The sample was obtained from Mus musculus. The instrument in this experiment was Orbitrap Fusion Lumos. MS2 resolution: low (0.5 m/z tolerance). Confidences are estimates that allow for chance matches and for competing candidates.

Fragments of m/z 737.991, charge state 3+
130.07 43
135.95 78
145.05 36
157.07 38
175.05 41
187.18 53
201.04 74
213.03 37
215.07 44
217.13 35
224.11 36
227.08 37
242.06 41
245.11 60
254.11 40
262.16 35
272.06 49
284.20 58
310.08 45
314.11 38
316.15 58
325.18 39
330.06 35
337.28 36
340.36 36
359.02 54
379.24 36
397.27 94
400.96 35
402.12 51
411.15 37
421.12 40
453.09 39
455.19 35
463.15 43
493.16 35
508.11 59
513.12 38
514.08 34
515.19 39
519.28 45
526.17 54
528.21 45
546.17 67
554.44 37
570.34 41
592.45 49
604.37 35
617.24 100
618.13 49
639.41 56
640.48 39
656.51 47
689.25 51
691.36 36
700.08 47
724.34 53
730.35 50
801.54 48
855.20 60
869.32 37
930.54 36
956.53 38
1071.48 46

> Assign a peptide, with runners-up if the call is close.
T(ph)AFDEAIAELDTLSEESYK [98%]

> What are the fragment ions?
b6-98 (617.24), y3 (397.27), imm. Y (135.95), b5-98 (546.17), y7 (855.20), y4 (526.17), b7-98 or b14-98^2 (730.35), b6-98+i (618.13), y9 (1071.48), y2 (310.08), b4 or b9^2 (515.19), y8 (956.53)

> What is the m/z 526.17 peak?
The ion at m/z 526.17 is y4, corresponding to the last 4 residues (ESYK), charge 1+.